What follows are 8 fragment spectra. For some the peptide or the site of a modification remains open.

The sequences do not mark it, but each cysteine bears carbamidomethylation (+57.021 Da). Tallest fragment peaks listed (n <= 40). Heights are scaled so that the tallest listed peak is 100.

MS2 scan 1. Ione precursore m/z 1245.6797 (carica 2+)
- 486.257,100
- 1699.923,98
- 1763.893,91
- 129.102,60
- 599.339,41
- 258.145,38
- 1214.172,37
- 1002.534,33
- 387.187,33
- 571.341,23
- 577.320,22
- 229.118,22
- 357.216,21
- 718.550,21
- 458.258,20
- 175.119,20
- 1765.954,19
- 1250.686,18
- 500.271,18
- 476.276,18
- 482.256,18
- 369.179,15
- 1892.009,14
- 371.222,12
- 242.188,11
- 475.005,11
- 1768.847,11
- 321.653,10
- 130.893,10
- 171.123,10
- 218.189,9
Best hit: VETGVIKPGM[Oxidation]IVTFGPTGLTTEVK
Confidence in the match: highly likely
Peak labels:
y1-H2O	129.102
b2	229.118
internal-IK	242.188
internal-TGV	258.145
y3-H2O	357.216
b4-H2O	369.179
b4	387.187
y4-H2O	458.258
y4	476.276
b5	486.257
a6	571.341
y5	577.320
b6	599.339
y10	1002.534
y12	1250.686
y17-CH4SO	1699.923
y17	1763.893
y18	1892.009

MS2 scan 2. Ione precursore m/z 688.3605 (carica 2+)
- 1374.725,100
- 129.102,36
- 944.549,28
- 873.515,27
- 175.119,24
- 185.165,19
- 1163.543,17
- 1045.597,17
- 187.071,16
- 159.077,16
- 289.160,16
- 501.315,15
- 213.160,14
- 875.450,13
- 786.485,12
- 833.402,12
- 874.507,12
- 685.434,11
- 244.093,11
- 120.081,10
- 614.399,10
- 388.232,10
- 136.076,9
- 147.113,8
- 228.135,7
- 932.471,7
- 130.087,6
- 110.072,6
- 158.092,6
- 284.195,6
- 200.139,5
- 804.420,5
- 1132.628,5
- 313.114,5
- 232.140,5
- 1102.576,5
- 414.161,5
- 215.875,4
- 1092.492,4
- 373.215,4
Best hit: DAGSTASTAILVGGR
Confidence in the match: almost certain
Peak labels:
y1-NH3	158.092
a2	159.077
y1	175.119
internal-LV-CO	185.165
b2	187.071
internal-LV	213.160
y2	232.140
b3	244.093
y3	289.160
b4-H2O	313.114
y4	388.232
b5-H2O	414.161
y5	501.315
y6	614.399
y7	685.434
y8	786.485
y9	873.515
y10	944.549
y11	1045.597
y12	1132.628

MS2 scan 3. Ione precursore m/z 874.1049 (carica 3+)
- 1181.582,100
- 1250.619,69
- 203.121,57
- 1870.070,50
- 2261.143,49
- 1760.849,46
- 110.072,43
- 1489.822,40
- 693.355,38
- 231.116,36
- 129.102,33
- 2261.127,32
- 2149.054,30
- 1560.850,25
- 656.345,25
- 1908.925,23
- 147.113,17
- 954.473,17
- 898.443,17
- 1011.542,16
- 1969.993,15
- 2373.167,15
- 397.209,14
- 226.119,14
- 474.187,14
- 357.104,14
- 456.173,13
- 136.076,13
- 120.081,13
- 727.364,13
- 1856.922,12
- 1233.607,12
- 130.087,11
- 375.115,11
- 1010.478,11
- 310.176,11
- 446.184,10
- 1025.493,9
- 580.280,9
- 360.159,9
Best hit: MVEPGHLDQLLHPQFANPGAASYK
Confidence in the match: highly likely
Peak labels:
H immonium	110.072
F immonium	120.081
y1-H2O	129.102
y1-NH3	130.087
Y immonium	136.076
y1	147.113
a2	203.121
internal-PQ	226.119
b2	231.116
y2	310.176
b3	360.159
y3	397.209
y7	693.355
b16-H2O^2+	898.443
y10	1025.493
y12	1250.619
y17	1856.922
y18	1969.993
y21	2261.143
y22-NH3	2373.167

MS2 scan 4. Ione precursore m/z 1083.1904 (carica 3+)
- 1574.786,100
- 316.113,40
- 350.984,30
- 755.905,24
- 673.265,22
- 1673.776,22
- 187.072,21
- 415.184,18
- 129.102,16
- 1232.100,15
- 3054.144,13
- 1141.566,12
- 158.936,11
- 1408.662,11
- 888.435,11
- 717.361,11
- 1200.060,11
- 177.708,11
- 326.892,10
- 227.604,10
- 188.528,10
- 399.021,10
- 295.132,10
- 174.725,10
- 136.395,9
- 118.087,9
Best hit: ADEVEELGGKLASQMDPSGRDDISILAM[Oxidation]QR
Confidence in the match: about even
Peak labels:
b2	187.072
b3	316.113
b4	415.184
b6	673.265
b11	1141.566
y26-NH3^2+	1408.662
y14	1574.786
b16	1673.776

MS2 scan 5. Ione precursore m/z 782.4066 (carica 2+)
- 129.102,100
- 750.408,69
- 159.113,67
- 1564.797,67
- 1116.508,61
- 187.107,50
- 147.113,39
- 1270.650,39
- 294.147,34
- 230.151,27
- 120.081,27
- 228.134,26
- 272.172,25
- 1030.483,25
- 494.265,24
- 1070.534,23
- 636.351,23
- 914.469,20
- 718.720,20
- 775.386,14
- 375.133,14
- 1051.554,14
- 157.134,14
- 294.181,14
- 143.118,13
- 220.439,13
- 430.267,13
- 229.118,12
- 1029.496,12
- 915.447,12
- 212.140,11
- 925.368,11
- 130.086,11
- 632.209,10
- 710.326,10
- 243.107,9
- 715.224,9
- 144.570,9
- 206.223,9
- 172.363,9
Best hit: LDLAGRDLTDSLM[Oxidation]K
Confidence in the match: highly likely
Peak labels:
y1-H2O	129.102
y1-NH3	130.086
y1	147.113
b2	229.118
y2-CH4SO	230.151
y2	294.147
y4-CH4SO	430.267
y4	494.265
y6	710.326
p-CH4SO^2+	750.408
b10	1070.534
b12	1270.650

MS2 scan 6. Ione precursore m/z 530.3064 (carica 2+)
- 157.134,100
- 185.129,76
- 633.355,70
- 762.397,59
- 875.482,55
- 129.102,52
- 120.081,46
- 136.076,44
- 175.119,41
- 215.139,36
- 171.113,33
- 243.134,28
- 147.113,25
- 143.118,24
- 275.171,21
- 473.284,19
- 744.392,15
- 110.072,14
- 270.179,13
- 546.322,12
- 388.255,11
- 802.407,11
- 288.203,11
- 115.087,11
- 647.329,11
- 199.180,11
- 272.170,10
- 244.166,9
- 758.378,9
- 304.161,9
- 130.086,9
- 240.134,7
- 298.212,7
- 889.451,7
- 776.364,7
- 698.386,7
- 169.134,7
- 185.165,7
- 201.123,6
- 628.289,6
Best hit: ALLESGTLGAK
Confidence in the match: almost certain
Peak labels:
y1-H2O	129.102
y1-NH3	130.086
internal-LG-CO	143.118
y1	147.113
a2	157.134
internal-LG	171.113
b2	185.129
y2-NH3	201.123
internal-TL	215.139
internal-LE	243.134
y3	275.171
b3	298.212
y4	388.255
y6	546.322
y7	633.355
y8-H2O	744.392
y8	762.397
y9	875.482

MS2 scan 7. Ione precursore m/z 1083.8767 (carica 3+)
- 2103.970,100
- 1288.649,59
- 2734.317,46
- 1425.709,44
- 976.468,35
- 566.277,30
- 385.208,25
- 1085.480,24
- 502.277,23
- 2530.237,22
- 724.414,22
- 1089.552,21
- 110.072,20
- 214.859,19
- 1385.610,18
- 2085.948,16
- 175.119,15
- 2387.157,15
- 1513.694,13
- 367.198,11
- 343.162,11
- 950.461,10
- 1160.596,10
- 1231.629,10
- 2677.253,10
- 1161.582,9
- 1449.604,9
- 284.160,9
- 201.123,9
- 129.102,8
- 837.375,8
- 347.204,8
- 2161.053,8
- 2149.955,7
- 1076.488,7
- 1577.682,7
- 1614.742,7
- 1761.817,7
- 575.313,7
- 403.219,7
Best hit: VTTTIGFGSPNKANSYSVHGAALGTNEVEATR
Confidence in the match: highly likely
Peak labels:
H immonium	110.072
y1	175.119
b2	201.123
b3-H2O	284.160
internal-NEV	343.162
y3	347.204
b4-H2O	385.208
b4	403.219
y5	575.313
y9	976.468
y10	1089.552
y11	1160.596
y12	1231.629
y13	1288.649
y14	1425.709
b22	2161.053
y25	2530.237
y27	2734.317

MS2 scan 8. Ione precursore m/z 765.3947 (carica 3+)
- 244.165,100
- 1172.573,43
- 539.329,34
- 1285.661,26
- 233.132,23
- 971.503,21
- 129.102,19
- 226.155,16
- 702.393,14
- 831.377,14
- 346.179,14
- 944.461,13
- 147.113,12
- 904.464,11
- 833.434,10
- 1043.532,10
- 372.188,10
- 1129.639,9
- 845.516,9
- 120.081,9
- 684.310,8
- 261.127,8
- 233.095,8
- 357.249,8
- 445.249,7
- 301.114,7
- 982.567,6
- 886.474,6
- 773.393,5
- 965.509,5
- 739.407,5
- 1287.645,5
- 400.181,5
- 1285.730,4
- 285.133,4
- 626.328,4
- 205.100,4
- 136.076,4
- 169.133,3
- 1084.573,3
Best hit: M[Oxidation]IPTKPMVVETFAMYPPLGR
Confidence in the match: highly likely
Alternatives: MIPTKPM[Oxidation]VVETFAMYPPLGR (less likely)
The doubt is over which residue is modified.
Peak labels for the first candidate:
F immonium	120.081
Y immonium	136.076
a2	233.132
b2	261.127
y5	539.329
y6	702.393
y7	833.434
y8	904.464

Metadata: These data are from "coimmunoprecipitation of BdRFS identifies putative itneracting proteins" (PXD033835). The biological material was derived from Brachypodium distachyon. enzyme=trypsin. Acquired on Q Exactive HF. Fragment peaks have been charge-reduced to 1+ wherever their charge could be determined.